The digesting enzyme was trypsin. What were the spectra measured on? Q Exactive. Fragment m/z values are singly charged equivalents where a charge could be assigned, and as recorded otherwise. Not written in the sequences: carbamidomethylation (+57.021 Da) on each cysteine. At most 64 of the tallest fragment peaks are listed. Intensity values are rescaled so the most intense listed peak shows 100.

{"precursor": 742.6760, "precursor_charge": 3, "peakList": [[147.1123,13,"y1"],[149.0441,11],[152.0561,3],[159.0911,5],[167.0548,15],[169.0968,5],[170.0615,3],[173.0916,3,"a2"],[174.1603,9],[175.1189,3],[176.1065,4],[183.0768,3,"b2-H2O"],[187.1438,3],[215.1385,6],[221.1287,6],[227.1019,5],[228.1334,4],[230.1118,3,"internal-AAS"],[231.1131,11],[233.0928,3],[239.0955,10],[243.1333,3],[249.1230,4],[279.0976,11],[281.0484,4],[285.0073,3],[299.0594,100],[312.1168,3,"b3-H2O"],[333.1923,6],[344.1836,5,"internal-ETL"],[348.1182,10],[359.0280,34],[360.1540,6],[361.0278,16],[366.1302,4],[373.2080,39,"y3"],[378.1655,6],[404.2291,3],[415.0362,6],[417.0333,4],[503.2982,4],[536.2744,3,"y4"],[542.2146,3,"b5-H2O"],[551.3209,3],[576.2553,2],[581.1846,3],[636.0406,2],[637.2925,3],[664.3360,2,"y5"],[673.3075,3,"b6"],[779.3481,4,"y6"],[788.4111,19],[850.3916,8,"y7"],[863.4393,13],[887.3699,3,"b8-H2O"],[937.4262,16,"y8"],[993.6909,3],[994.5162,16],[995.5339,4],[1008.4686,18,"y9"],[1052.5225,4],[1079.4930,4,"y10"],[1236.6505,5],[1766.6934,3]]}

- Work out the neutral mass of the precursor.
  2225.006 Da [(m/z − 1.00728) × 3].

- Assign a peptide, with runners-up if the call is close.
    EAEETLMTLEAASADQYPEK, probability 99%